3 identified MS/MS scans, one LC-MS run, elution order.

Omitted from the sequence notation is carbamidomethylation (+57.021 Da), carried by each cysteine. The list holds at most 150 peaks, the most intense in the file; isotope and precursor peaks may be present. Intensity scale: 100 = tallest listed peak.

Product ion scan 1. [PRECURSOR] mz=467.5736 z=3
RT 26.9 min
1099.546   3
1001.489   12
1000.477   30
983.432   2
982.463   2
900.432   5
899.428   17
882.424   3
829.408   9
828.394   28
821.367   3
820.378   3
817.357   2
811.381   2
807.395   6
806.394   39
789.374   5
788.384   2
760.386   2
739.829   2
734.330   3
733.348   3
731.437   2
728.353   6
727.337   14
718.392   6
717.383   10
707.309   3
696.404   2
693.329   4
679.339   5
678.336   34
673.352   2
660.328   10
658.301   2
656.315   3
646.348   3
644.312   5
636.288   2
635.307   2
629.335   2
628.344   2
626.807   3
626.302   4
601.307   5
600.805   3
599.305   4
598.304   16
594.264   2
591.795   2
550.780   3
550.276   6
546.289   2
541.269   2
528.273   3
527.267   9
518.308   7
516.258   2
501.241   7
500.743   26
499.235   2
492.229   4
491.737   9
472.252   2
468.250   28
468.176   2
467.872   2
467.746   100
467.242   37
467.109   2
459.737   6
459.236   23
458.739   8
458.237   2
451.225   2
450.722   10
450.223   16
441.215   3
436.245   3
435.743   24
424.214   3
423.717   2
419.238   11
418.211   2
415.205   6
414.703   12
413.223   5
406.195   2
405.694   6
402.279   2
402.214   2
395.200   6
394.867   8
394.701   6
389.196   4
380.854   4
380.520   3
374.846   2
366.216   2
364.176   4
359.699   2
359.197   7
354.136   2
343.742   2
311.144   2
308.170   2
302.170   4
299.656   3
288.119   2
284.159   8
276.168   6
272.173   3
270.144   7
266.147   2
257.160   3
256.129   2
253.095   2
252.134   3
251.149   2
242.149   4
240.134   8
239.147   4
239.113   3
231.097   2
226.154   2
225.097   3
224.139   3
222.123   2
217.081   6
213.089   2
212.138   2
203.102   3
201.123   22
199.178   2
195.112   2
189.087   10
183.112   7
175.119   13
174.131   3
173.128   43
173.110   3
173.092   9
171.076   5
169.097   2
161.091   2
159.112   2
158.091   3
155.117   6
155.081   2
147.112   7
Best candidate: LSTVTATEANHTR (confidence 99%)
Formula: C57H97N19O22
Mass error: -4.7 ppm
Organism: Cricetulus griseus
Observed mass: 1399.699 Da
What each peak is: {"155.081": "int TA-H2O", "158.091": "y1-NH3", "161.091": "int ST-CO", "171.076": "int ST-H2O", "173.092": "int TA", "173.128": "a2", "174.131": "a2 isotope", "175.119": "y1", "183.112": "b2-H2O", "189.087": "int ST", "201.123": "b2", "203.102": "int TE-CO", "231.097": "int TE", "239.113": "int HT", "276.168": "y2", "284.159": "b3-H2O", "299.656": "y5(2+)", "302.170": "b3", "364.176": "y6(2+)", "405.694": "y7-H2O(2+)", "406.195": "y7-H2O(2+) isotope", "413.223": "y3", "414.703": "y7(2+)", "415.205": "y7(2+) isotope", "441.215": "y8-H2O(2+)", "450.223": "y8(2+)", "450.722": "y8(2+) isotope", "451.225": "y8(2+) 2nd isotope", "491.737": "y9-H2O(2+)", "492.229": "y9-NH3(2+)", "500.743": "y9(2+)", "501.241": "y9(2+) isotope", "527.267": "y4", "528.273": "y4 isotope", "541.269": "y10-H2O(2+)", "550.276": "y10(2+)", "550.780": "y10(2+) isotope", "591.795": "y11-H2O(2+)", "598.304": "y5", "599.305": "y5 isotope", "600.805": "y11(2+)", "601.307": "y11(2+) isotope", "635.307": "y12-H2O(2+)", "644.312": "y12(2+)", "727.337": "y6", "828.394": "y7", "899.428": "y8", "900.432": "y8 isotope", "982.463": "y9-H2O", "1000.477": "y9", "1001.489": "y9 isotope", "1099.546": "y10"}
Looks chimeric with: KQCVPFR [z=2] - b2 257.160, y3 419.238, b4 516.258, y4 518.308, y5 678.336, y6 806.394

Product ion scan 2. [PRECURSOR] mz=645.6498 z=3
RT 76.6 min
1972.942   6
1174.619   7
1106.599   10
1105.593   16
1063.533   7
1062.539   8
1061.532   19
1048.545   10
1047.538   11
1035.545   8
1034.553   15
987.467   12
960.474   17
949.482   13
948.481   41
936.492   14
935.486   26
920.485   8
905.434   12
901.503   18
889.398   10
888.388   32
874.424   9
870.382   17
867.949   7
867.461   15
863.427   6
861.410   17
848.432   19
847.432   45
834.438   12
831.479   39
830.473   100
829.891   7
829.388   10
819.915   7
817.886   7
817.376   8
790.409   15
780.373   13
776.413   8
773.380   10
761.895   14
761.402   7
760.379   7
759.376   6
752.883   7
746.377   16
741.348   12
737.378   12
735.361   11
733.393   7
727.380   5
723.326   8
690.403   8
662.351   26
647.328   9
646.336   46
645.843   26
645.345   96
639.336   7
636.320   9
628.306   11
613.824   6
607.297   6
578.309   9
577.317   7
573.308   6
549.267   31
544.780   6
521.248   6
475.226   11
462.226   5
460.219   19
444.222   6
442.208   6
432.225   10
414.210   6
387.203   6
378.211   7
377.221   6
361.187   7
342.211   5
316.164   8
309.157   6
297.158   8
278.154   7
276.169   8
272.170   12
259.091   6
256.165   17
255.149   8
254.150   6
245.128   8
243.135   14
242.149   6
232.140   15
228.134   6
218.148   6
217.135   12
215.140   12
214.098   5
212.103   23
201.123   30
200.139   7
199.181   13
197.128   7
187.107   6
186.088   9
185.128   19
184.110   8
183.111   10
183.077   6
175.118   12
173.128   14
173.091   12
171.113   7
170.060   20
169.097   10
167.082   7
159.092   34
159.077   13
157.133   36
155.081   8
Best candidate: EDKEGSLEVTGQLGDVMK (confidence 90%)
Formula: C80H135N21O32S
Mass error: -1.4 ppm
Organism: Cricetulus griseus
Observed mass: 1933.928 Da
What each peak is: {"278.154": "y2", "377.221": "y3", "387.203": "y7-NH3(2+)", "475.226": "y4-NH3", "549.267": "y5", "662.351": "y6", "741.348": "b7-H2O", "773.380": "y7-NH3", "790.409": "y7", "829.388": "b16(2+)", "829.891": "b16(2+) isotope", "847.432": "y8", "848.432": "y8 isotope", "870.382": "b8-H2O", "888.388": "b8", "889.398": "b8 isotope", "948.481": "y9", "949.482": "y9 isotope", "987.467": "b9", "1047.538": "y10", "1048.545": "y10 isotope"}

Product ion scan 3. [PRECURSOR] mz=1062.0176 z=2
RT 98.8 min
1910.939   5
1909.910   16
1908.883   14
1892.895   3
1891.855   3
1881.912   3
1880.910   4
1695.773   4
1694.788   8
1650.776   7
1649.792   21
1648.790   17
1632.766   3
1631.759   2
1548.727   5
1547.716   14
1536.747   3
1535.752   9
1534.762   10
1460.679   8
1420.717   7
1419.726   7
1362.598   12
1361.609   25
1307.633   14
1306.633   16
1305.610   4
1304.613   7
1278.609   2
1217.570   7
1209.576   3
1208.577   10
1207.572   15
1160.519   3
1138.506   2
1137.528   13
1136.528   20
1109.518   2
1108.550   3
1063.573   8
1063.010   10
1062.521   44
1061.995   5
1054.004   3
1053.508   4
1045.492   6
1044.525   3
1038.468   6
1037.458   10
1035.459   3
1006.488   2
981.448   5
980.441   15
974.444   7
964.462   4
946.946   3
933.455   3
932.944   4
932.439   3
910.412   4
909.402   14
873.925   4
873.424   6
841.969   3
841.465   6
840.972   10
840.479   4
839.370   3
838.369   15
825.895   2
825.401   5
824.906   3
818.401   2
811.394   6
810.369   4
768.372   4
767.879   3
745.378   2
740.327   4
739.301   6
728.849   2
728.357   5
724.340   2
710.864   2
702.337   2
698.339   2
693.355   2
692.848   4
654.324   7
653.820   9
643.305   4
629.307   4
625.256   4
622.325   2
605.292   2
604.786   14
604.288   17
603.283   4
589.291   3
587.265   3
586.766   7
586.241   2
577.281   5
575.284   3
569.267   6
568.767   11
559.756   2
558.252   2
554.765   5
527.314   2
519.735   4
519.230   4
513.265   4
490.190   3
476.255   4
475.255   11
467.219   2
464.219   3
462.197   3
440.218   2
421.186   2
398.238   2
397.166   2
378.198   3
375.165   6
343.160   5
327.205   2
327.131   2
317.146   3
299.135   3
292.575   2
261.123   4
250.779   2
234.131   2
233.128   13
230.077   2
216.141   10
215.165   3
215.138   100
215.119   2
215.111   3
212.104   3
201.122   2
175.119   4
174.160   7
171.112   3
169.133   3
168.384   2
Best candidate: ATEHADGGVAAGVAVLDNPYPV (confidence 99%)
Formula: C93H143N25O32
Mass error: -5.9 ppm
Organism: Cricetulus griseus
Observed mass: 2122.021 Da
What each peak is: {"171.112": "int VA", "212.104": "int NP", "215.138": "y2", "216.141": "y2 isotope", "230.077": "int DN", "233.128": "int PY-CO", "234.131": "int PY-CO isotope", "261.123": "int PY", "327.131": "int DNP", "343.160": "int LDN", "375.165": "int NPY", "378.198": "y3", "421.186": "b4-H2O", "475.255": "y4", "476.255": "y4 isotope", "490.190": "int DNPY", "519.230": "b12(2+)", "519.735": "b12(2+) isotope", "559.756": "b13-H2O(2+)", "568.767": "b13(2+)", "569.267": "b13(2+) isotope", "589.291": "y5", "604.288": "b14(2+)", "604.786": "b14(2+) isotope", "605.292": "b14(2+) 2nd isotope", "625.256": "b6", "653.820": "b15(2+)", "654.324": "b15(2+) isotope", "739.301": "b8", "767.879": "b17(2+)", "810.369": "a9", "824.906": "b18(2+)", "825.401": "b18(2+) isotope", "838.369": "b9", "839.370": "b9 isotope", "873.424": "b19(2+)", "873.925": "b19(2+) isotope", "909.402": "b10", "910.412": "b10 isotope", "980.441": "b11", "981.448": "b11 isotope", "1037.458": "b12", "1038.468": "b12 isotope", "1053.508": "precursor-NH3(2+)", "1054.004": "precursor-NH3(2+) isotope", "1136.528": "b13", "1137.528": "b13 isotope", "1207.572": "b14", "1208.577": "b14 isotope", "1209.576": "b14 2nd isotope", "1306.633": "b15", "1307.633": "b15 isotope", "1419.726": "b16", "1534.762": "b17", "1631.759": "b18-NH3", "1632.766": "b18-NH3 isotope", "1648.790": "b18", "1649.792": "b18 isotope", "1880.910": "a20", "1881.912": "a20 isotope", "1891.855": "b20-NH3", "1908.883": "b20"}

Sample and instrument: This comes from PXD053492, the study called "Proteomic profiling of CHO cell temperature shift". In terms of species, the sample is from Cricetulus griseus. The sample: strain: CHO-K1 (monoclonal antibody producing); material: cells; medium: SFM-II; treatment: temperature shift to 31 °C. Digestion was done with trypsin. Acquisition: HCD on Orbitrap Eclipse.